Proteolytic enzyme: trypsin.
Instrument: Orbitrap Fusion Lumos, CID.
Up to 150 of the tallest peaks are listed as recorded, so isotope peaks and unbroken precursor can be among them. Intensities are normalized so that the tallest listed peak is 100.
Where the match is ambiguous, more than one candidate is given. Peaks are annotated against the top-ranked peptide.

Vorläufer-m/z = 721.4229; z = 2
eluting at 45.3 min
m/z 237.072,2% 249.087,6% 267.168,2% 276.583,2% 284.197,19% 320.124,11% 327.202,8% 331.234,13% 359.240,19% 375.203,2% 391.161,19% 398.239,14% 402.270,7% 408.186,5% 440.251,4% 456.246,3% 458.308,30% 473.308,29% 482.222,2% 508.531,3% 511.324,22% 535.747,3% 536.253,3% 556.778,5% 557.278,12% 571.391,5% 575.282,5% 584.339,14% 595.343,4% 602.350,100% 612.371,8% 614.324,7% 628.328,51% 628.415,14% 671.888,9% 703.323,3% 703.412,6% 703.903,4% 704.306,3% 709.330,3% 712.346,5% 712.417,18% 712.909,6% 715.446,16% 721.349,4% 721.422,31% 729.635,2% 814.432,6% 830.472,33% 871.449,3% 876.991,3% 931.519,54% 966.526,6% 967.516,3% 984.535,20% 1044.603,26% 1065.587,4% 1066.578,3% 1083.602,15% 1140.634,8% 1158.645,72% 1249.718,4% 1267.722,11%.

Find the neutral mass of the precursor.
That works out to 1440.831 Da: (m/z − 1.00728) × 2.

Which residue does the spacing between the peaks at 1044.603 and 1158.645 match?
A gap of 114.042 fits asparagine (N), residue mass 114.043.

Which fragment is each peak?
| m/z | ion |
|---|---|
| 359.240 | y(2)+ +K[Propionyl]R |
| 458.308 | y(3)+ +V |
| 571.391 | y(4)+ +I |
| 628.415 | y(5)+ +G |
| 715.446 | y(6)+ +S |
| 830.472 | y(7)+ +D |
| 931.519 | y(8)+ +T |
| 1044.603 | y(9)+ +L |
| 1158.645 | y(10)+ +N |
| 671.888 | y(11)++ +K[Propionyl] |
| 284.197 | b(2)+ +VK[Propionyl] |
| 398.239 | b(3)+ +N |
| 511.324 | b(4)+ +L |
| 612.371 | b(5)+ +T |
| 814.432 | b(7)+ +DS |
| 871.449 | b(8)+ +G |
| 984.535 | b(9)+ +I |
| 1083.602 | b(10)+ +V |
| 1267.722 | b(11)+ +K[Propionyl] |
| 1140.634 | y(10)-H2O+ |
| 267.168 | b(2)-NH3+ |
| 595.343 | b(5)-NH3+ |
| 966.526 | b(9)-H2O+ |
| 967.516 | b(9)-NH3+ |
| 1065.587 | b(10)-H2O+ |
| 1066.578 | b(10)-NH3+ |
| 1249.718 | b(11)-H2O+ |
| 712.417 | precursor-H2O++ |
| 712.909 | precursor-NH3++ |
| 721.422 | precursor++ |

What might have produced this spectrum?
#1 VK[Propionyl]NLTDSGIVK[Propionyl]R: 0.90

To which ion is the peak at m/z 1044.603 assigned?
At m/z 1044.603 the ion is y(9)+, which denotes the last 9 residues (LTDSGIVKR), charge 1+.